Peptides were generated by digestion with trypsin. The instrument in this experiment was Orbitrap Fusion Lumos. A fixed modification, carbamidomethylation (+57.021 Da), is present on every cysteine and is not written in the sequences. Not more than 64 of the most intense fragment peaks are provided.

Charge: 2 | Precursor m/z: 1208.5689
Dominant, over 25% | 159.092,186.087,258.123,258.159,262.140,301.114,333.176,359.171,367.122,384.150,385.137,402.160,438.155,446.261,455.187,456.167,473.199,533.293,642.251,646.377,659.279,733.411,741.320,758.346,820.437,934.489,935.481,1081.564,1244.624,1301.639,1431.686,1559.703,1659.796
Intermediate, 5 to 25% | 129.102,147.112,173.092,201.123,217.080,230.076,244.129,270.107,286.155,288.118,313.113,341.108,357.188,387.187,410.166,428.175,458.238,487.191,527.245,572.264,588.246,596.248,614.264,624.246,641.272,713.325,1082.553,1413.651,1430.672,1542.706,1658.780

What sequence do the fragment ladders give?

The precursor ion at m/z 1208.5689 carries charge 2+, so its neutral mass is 2415.123 Da.

y series, C-terminal end first, starting from the mass of water plus a proton (19.018):
y1 147.112: +128.094 = K
y2 262.140: +115.028 = D
y3 333.176: +71.036 = A
y4 446.261: +113.085 = L/I
y5 533.293: +87.032 = S
y6 646.377: +113.084 = L/I
y7 733.411: +87.034 = S
y8 820.437: +87.026 = S
y9 934.489: +114.052 = N
y10 1081.564: +147.075 = F
y11 1244.624: +163.060 = Y
y12 1301.639: +57.015 = G
y13 1430.672: +129.033 = E
y14 1559.703: +129.031 = E
y15 1658.780: +99.077 = V
From the last y ion up to MH+: 757.35 = an unresolved gap

b-ion series, N-terminus onward, starting at 1.007 (a proton):
b2 186.087: +185.080 = maybe A + N, or G + Q; order not shown
b3 301.114: +115.027 = D
b4 402.160: +101.046 = T
b5 473.199: +71.039 = A
b6 659.279: +186.080 = W
b7 758.346: +99.067 = V

These steps get as far as (185.080 Da)DTAWVVEEGYFNSSLSLADK, leaving the gaps open. L stands for leucine or isoleucine, which have the same mass.

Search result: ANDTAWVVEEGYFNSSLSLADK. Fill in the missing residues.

185.080 Da is AN, whose residues add up to 185.080.
Its calculated mass is 2415.123 Da, and the precursor gives 2415.123.

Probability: 99%
Marked peaks: 147.112 is y1 | 262.140 is y2 | 333.176 is y3 | 446.261 is y4 | 533.293 is y5 | 646.377 is y6 | 733.411 is y7 | 820.437 is y8 | 934.489 is y9 | 1081.564 is y10 | 1244.624 is y11 | 1301.639 is y12 | 1430.672 is y13 | 1559.703 is y14 | 1658.780 is y15 | 186.087 is b2 | 301.114 is b3 | 402.160 is b4 | 473.199 is b5 | 659.279 is b6 | 758.346 is b7 | 129.102 is y1-H2O | 244.129 is y2-H2O | 1413.651 is y13-NH3 | 1542.706 is y14-NH3 | 384.150 is b4-H2O | 385.137 is b4-NH3 | 455.187 is b5-H2O | 456.167 is b5-NH3 | 641.272 is b6-H2O | 642.251 is b6-NH3 | 741.320 is b7-NH3 | 173.092 is TA internal | 201.123 is SL internal | 217.080 is DT internal | 230.076 is ND internal | 258.123 is AW internal | 258.159 is WV-CO internal | 270.107 is DTA-H2O internal | 286.155 is WV internal | 288.118 is DTA internal | 359.171 is TAW internal | 387.187 is SLAD internal | 458.238 is TAWV internal | 159.092 is immonium W | 1431.686 is y13 isotope | 1659.796 is y15 isotope